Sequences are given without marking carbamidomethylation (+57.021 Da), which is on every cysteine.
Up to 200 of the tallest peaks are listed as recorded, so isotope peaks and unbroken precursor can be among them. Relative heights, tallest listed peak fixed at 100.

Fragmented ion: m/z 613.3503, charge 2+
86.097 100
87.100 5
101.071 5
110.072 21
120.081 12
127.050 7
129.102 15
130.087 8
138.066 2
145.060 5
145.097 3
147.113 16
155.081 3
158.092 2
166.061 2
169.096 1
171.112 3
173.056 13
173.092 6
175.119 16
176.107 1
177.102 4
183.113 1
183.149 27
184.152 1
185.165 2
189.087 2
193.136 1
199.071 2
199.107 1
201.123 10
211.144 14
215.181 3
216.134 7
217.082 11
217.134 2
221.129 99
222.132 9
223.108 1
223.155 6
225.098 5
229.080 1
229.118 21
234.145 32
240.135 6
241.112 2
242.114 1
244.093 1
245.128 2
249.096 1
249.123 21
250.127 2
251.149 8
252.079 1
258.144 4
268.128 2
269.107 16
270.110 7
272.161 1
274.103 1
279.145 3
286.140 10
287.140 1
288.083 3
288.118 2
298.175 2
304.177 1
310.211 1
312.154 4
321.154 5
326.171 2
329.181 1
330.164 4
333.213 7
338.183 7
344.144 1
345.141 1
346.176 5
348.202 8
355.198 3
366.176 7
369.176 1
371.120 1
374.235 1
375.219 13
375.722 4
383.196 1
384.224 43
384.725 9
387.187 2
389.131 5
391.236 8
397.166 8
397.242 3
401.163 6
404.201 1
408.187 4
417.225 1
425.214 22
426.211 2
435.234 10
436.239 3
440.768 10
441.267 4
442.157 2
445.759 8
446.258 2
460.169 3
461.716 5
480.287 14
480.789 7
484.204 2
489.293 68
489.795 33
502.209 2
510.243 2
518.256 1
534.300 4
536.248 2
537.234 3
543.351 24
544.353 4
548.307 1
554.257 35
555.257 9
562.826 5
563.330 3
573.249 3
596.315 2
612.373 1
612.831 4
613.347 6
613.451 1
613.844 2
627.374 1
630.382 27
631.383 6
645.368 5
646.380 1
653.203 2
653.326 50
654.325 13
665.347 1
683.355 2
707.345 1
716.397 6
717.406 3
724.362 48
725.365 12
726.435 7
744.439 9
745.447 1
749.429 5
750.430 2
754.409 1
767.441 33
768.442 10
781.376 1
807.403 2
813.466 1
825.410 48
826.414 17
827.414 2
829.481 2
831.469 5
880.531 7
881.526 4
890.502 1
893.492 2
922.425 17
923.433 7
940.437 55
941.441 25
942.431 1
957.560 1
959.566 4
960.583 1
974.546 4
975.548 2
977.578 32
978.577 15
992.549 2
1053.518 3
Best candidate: TFPLHSPIVSK (firm, 99%)
Monoisotopic mass: 1224.6867 Da
Mass error: -0.5 ppm
Explained intensity: 54%
Bond coverage: 9 of 10
From protein: Large ribosomal subunit protein bL19 (rplS, Q0RDP5)
Taxon: Frankia alni
Observed mass: 1224.686 Da
Order not fixed by the main ion series: P7-I8
Assignments: 147.113 -> y1 | 234.145 -> y2 | 333.213 -> y3 | 543.351 -> y5 | 630.382 -> y6 | 767.441 -> y7 | 384.224 -> y7^2 | 880.531 -> y8 | 440.768 -> y8^2 | 977.578 -> y9 | 489.293 -> y9^2 | 562.826 -> y10^2 | 249.123 -> b2 | 346.176 -> b3 | 596.315 -> b5 | 683.355 -> b6 | 893.492 -> b8 | 992.549 -> b9 | 129.102 -> y1-H2O | 130.087 -> y1-NH3 | 216.134 -> y2-H2O | 749.429 -> y7-H2O | 375.219 -> y7-H2O^2 | 959.566 -> y9-H2O | 480.287 -> y9-H2O^2 | 665.347 -> b6-H2O | 974.546 -> b9-H2O | 221.129 -> a2 | 613.347 -> precursor^2 | 183.149 -> int(PL-CO) | 211.144 -> int(PL) | 217.134 -> int(FP-CO) | 223.155 -> int(LH-CO) | 225.098 -> int(HS) | 245.128 -> int(FP) | 251.149 -> int(LH) | 298.175 -> int(SPI) | 310.211 -> int(PIV) | 348.202 -> int(PLH) | 397.242 -> int(SPIV) | 435.234 -> int(PLHS) | 645.368 -> int(PLHSPI) | 86.097 -> imm. L/I | 110.072 -> imm. H | 120.081 -> imm. F | 87.100 -> imm. L/I+i | 184.152 -> int(PL-CO)+i | 222.132 -> a2+i | 250.127 -> b2+i | 375.722 -> y7-H2O^2+i | 384.725 -> y7^2+i | 436.239 -> int(PLHS)+i | 441.267 -> y8^2+i | 480.789 -> y9-H2O^2+i | 489.795 -> y9^2+i | 544.353 -> y5+i | 563.330 -> y10^2+i | 613.844 -> precursor^2+i | 631.383 -> y6+i | 750.430 -> y7-H2O+i | 768.442 -> y7+i | 881.526 -> y8+i | 975.548 -> b9-H2O+i | 978.577 -> y9+i
Likely also present: GDIDTAVESYR/2 at m/z 613.29, with 173.056 -> b2 | 175.119 -> y1 | 286.140 -> b3 | 338.183 -> y2 | 425.214 -> y3 | 554.257 -> y4 | 573.249 -> b6 | 653.326 -> y5 | 724.362 -> y6 | 825.410 -> y7 | 940.437 -> y8 | 1053.518 -> y9

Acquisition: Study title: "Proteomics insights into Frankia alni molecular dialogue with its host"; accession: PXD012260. This sample is of Frankia alni ACN14a origin. The sample: strain: ACN14a. The protease here was trypsin. The mass spectrometer was Q Exactive.